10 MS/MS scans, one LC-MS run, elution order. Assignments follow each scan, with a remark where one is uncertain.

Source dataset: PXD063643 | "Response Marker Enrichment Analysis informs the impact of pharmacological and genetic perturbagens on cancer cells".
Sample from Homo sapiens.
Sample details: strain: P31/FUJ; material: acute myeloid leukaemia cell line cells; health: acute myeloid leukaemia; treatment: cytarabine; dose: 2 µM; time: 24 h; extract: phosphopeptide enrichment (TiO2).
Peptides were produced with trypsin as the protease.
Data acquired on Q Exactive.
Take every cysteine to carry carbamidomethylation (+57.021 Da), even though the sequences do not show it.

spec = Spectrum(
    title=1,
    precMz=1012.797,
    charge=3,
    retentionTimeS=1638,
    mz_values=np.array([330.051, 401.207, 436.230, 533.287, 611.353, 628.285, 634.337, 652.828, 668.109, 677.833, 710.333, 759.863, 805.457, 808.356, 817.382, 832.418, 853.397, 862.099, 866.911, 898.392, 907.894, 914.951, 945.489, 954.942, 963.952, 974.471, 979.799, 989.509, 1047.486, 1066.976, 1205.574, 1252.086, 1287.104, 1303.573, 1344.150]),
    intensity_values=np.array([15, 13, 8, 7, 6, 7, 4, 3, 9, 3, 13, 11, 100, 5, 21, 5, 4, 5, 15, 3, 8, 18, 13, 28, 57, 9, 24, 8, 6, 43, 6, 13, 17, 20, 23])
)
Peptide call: HNIAGTTHSGAEKDVDVSEDS(+79.97)PPPLPER selected as M+1
How sure: probable
Peak assignments:
  401.207 y3
  436.230 b4
  611.353 y5
  652.828 b13(2+)
  710.333 b14(2+)
  759.863 b15(2+)
  805.457 y7
  817.382 b16(2+)
  832.418 b8
  866.911 b17(2+)
  979.799 prec-98(3+)
  989.509 y9-98
  1047.486 b11
  1066.976 b21-98(2+)
  1205.574 y11-98
  1287.104 y25-98(2+)
  1303.573 y11

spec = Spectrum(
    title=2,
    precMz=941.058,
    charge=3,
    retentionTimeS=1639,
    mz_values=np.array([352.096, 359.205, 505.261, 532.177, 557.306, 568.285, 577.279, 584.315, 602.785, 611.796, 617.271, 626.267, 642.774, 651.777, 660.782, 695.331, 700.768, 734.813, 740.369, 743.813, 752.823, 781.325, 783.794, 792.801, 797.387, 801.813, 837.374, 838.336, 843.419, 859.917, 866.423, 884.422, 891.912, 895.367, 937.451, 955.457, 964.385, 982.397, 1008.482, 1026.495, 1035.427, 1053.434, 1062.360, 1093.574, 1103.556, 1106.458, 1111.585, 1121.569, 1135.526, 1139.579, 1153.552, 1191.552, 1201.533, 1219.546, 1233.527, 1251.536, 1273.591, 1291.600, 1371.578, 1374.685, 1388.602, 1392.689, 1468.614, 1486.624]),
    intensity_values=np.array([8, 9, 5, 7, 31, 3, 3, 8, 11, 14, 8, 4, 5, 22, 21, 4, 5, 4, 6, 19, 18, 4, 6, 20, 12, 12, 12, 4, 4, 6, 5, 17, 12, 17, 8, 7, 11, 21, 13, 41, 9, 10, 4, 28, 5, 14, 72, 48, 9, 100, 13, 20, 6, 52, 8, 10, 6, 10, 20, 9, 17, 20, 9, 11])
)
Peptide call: ATASPRPS(+79.97)SGNIPSS(+79.97)PTASGGGS(+79.97)PTSPR
How sure: unlikely
Other contenders: ATASPRPSS(+79.97)GNIPSS(+79.97)PTASGGGS(+79.97)PTSPR (unlikely); ATAS(+79.97)PRPSSGNIPSS(+79.97)PTASGGGS(+79.97)PTSPR (unlikely)
Peak assignments (best match):
  359.205 y3
  557.306 y5
  577.279 y13-98(2+)
  584.315 b6
  617.271 y13-18(2+)
  626.267 y13(2+)
  660.782 y14-98(2+)
  700.768 y14-18(2+)
  740.369 y8-98
  752.823 y16-98(2+)
  781.325 y7
  792.801 y16-18(2+)
  797.387 y9-98
  801.813 y16(2+)
  884.422 y10-98
  895.367 y9
  955.457 y11-98
  964.385 y10-18
  982.397 y10
  1008.482 b11-98
  1035.427 y11-18
  1053.434 y11
  1106.458 b11
  1121.569 b12-98
  1153.552 y13-98
  1191.552 a12
  1201.533 b12-18
  1219.546 b12
  1233.527 y13-18
  1251.536 y13

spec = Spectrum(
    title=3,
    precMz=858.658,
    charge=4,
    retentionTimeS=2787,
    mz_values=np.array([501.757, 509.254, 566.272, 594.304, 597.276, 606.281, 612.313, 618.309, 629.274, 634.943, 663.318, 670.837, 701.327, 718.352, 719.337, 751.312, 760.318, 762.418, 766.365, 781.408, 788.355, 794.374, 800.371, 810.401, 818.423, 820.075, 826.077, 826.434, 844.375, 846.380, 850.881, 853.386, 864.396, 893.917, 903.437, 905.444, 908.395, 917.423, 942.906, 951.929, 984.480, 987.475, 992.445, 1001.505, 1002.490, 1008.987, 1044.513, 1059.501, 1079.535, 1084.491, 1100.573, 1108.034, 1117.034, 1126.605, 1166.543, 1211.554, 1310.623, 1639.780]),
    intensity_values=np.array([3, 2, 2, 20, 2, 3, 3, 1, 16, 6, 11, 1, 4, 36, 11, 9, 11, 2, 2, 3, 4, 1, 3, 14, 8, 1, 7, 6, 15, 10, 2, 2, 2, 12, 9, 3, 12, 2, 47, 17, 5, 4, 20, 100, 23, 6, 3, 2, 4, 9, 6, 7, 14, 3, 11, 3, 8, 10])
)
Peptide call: RVS(+79.97)GPDPKPGSNCSPAQSVLSEVPSVPTNGMAK selected as M+1
How sure: possible
Other contenders: RVSGPDPKPGSNCS(+79.97)PAQSVLSEVPSVPTNGMAK selected as M+1 (possible); RVSGPDPKPGS(+79.97)NCSPAQSVLSEVPSVPTNGMAK selected as M+1 (unlikely)
Peak assignments (best match):
  594.304 b6-98
  634.943 b18(3+)
  701.327 y7-17
  718.352 y7
  751.312 b14-18(2+)
  760.318 b14(2+)
  844.375 b16(2+)
  908.395 b17(2+)
  917.423 b8
  942.906 b18-18(2+)
  984.480 y29(3+)
  992.445 b19-18(2+)
  1001.505 y10
  1008.987 b20-98(2+)
  1100.573 y11
  1117.034 b22-98(2+)

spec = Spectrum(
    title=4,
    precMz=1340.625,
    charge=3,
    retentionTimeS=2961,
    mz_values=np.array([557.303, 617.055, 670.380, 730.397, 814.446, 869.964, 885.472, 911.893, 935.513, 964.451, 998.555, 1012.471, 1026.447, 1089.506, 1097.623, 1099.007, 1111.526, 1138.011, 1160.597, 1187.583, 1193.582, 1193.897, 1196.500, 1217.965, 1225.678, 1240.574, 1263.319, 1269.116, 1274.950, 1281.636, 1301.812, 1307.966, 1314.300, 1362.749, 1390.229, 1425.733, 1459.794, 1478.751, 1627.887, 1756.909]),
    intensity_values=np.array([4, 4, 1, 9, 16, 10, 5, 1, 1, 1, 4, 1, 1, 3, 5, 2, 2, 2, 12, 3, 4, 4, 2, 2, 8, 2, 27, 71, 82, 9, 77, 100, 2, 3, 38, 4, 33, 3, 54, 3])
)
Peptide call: SSTS(+79.97)PCGTSKS(+79.97)PNREWEVLQPAPHQVITNLPEGVR selected as M+1
How sure: unlikely
Other contenders: S(+79.97)STS(+79.97)PCGTSKSPNREWEVLQPAPHQVITNLPEGVR selected as M+1 (unlikely); S(+79.97)STSPCGTSKS(+79.97)PNREWEVLQPAPHQVITNLPEGVR selected as M+1 (unlikely); SSTS(+79.97)PCGTS(+79.97)KSPNREWEVLQPAPHQVITNLPEGVR selected as M+1 (unlikely)
Peak assignments (best match):
  557.303 y5
  670.380 y6
  730.397 y13(2+)
  814.446 y15(2+)
  869.964 y16-17(2+)
  885.472 y8
  998.555 y9
  1097.623 y10
  1196.500 b20(2+)
  1225.678 y11
  1362.749 y12
  1390.229 y24(2+)
  1459.794 y13
  1627.887 y15

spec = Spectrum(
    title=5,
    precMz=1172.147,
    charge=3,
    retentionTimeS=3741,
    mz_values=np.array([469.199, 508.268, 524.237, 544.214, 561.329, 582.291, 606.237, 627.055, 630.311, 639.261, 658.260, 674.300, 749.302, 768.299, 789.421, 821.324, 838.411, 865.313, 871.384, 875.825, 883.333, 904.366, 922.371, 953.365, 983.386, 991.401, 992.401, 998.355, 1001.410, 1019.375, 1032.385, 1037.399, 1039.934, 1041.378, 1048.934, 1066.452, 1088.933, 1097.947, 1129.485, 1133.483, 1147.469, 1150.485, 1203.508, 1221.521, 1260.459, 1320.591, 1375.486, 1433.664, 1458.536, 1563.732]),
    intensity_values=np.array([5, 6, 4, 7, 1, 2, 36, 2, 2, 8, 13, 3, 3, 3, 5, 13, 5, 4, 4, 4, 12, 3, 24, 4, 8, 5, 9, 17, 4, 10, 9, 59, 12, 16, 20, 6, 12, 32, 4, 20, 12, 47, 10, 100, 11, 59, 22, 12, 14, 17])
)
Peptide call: GRS(+79.97)PQPPAEEDEDDFDDTLVAIDTYNCDLH
How sure: probable
Peak assignments:
  508.268 b5-98
  524.237 int(PPAEE)
  544.214 y4
  606.237 b5
  639.261 int(PPAEED)
  658.260 y5
  821.324 y6
  871.384 b8
  875.825 b15(2+)
  904.366 y7-18
  922.371 y7
  983.386 b9-17
  992.401 b18-98(2+)
  1019.375 y8-18
  1032.385 b18-18(2+)
  1037.399 y8
  1041.378 b18(2+)
  1048.934 b19-98(2+)
  1088.933 b19-18(2+)
  1097.947 b19(2+)
  1129.485 b10
  1147.469 b20(2+)
  1150.485 y9
  1203.508 y10-18
  1221.521 y10
  1320.591 y11
  1433.664 y12

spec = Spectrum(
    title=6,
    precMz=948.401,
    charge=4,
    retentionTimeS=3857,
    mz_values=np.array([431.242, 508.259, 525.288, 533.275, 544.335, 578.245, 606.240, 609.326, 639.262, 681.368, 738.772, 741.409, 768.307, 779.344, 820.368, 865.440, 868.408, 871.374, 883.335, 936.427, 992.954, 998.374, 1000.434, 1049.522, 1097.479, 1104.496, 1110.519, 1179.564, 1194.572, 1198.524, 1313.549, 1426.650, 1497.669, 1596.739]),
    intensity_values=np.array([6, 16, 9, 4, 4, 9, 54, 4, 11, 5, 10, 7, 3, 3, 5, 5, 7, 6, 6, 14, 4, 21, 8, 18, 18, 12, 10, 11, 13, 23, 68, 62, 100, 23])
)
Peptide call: GRS(+79.97)PQPPAEEDEDDFDDTLVAIDTYNCDLHFK selected as M+1
How sure: possible
Peak assignments:
  431.242 y3
  508.259 b5-98
  544.335 y4
  578.245 a5
  606.240 b5
  871.374 b8
  1000.434 b9

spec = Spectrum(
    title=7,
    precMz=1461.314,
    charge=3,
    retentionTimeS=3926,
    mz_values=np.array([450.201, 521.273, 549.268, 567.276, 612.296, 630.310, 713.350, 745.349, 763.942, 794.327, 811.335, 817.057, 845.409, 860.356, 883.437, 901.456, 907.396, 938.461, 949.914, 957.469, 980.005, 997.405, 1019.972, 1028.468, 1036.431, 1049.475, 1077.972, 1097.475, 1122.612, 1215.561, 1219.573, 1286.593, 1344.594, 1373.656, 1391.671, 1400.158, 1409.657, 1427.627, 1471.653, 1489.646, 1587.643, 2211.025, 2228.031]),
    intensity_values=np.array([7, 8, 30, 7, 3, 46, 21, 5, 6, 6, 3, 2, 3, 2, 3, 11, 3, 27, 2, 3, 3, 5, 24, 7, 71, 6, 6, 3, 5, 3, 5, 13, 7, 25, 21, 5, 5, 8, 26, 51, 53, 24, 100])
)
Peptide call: FATSLPHFPGCAGPTEDELSLPEGPSVPSS(+79.97)SLPQT(+79.97)PEQEK selected as M+1
How sure: unlikely
Other contenders: FATSLPHFPGCAGPTEDELSLPEGPSVPS(+79.97)SSLPQT(+79.97)PEQEK selected as M+1 (unlikely); FATSLPHFPGCAGPTEDELSLPEGPSVPSSS(+79.97)LPQT(+79.97)PEQEK selected as M+1 (unlikely)
Peak assignments (best match):
  567.276 int(PEGPSV)
  612.296 y5-18
  630.310 y5
  713.350 y6-98
  794.327 y13(2+)
  811.335 y6
  883.437 b8-18
  901.456 b8
  938.461 y8-98
  1028.468 y19-98(2+)
  1036.431 y8
  1215.561 b11
  1286.593 b12
  1489.646 y13-98
  1587.643 y13
  2228.031 b21

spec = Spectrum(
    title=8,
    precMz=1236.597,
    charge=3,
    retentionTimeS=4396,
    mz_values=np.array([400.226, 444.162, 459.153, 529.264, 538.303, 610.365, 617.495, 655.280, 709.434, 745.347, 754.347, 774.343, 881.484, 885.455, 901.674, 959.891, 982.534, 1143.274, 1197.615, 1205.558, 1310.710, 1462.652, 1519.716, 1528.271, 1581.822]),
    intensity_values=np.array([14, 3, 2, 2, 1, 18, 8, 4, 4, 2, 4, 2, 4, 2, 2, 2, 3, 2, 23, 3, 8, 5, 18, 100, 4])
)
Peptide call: S(+79.97)MEELTVIQCTSQELPAQTGLLSQTGDVPLPAGR selected as M+1
How sure: unlikely
Other contenders: SMEELTVIQCTSQELPAQT(+79.97)GLLSQTGDVPLPAGR selected as M+1 (unlikely); SMEELT(+79.97)VIQCTSQELPAQTGLLSQTGDVPLPAGR selected as M+1 (unlikely); SMEELTVIQCTS(+79.97)QELPAQTGLLSQTGDVPLPAGR selected as M+1 (unlikely)
Peak assignments (best match):
  400.226 y4
  459.153 b4-98
  610.365 y6
  709.434 y7
  881.484 y9
  885.455 b8-98
  982.534 y10
  1197.615 y12
  1310.710 y13

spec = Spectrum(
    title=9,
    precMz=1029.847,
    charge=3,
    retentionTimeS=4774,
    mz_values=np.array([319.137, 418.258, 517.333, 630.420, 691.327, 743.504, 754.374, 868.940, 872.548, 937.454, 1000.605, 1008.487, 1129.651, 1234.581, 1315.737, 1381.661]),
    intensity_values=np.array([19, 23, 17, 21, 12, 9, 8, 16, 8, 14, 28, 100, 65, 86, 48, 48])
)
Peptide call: (+43.01)-QFAPIHAEAPEFMEMSVEQEILVTGIK
How sure: probable
Peak assignments:
  319.137 b2
  418.258 y4
  517.333 y5
  630.420 y6
  691.327 b12(2+)
  743.504 y7
  872.548 y8
  937.454 b8
  1000.605 y9
  1008.487 b9
  1129.651 y10
  1234.581 b11
  1315.737 y12
  1381.661 b12

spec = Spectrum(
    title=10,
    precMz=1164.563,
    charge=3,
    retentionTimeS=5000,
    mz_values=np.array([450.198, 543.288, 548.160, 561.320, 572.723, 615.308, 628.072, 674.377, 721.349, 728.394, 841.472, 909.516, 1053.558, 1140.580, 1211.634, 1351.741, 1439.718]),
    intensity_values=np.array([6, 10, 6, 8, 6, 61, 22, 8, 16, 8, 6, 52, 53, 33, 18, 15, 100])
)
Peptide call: NSVLFLPVDPEDSPLGSST(+79.97)PM(+15.99)ASPDLLPEDVR selected as M+1
How sure: unlikely
Other contenders: NSVLFLPVDPEDS(+79.97)PLGSSTPM(+15.99)ASPDLLPEDVR selected as M+1 (unlikely); NSVLFLPVDPEDSPLGSS(+79.97)TPM(+15.99)ASPDLLPEDVR selected as M+1 (unlikely)
Peak assignments (best match):
  543.288 b5-18
  615.308 y5
  674.377 b6
  728.394 y6
  841.472 y7
  1053.558 y9
  1140.580 y10
  1211.634 b11